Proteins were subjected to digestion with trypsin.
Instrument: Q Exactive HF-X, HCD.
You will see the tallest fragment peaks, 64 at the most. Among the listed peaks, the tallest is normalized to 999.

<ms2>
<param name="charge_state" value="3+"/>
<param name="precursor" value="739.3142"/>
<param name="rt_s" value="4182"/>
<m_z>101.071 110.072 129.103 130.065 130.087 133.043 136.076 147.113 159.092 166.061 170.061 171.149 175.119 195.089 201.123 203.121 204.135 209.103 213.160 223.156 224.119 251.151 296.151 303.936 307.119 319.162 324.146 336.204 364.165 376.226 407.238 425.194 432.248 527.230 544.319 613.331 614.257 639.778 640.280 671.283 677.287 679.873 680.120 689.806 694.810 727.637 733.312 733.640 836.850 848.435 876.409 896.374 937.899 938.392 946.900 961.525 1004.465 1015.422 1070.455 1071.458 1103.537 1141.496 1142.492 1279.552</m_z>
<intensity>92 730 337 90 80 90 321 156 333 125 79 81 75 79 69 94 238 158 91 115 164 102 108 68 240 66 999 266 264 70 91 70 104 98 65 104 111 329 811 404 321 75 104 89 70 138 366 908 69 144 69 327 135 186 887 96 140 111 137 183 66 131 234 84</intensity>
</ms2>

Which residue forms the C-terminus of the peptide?
Lysine, K.

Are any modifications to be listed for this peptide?
Yes, the following: carbamidomethylation on C10 and carbamidomethylation on C15.

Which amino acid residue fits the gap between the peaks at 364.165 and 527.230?
The distance between the peaks is 163.065, which fits the residue mass of tyrosine (Y), 163.063.

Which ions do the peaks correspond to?
H immonium = 110.072, y1-H2O = 129.103, y1-NH3 = 130.087, C(cam) immonium = 133.043, Y immonium = 136.076, y1 = 147.113, W immonium = 159.092, y2 = 204.135, a2 = 296.151, b2 = 324.146, y3 = 364.165, b3 = 425.194, y4 = 527.230, y5 = 614.257, y16^3+ = 677.287, precursor-H2O^3+ = 733.312, precursor-NH3^3+ = 733.640, b13-NH3^2+ = 836.850, y14^2+ = 896.374, y15-H2O^2+ = 937.899, y15-NH3^2+ = 938.392, y15^2+ = 946.900, y16^2+ = 1015.422

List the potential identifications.
- WHTGERPFMC[Carbamidomethyl]NWSYC[Carbamidomethyl]GK - firm, 99%
Probable co-eluting peptide: VVHAFDMEDLGDK (2+), giving y3 = 319.162, b3 = 336.204, b4 = 407.238, y4 = 432.248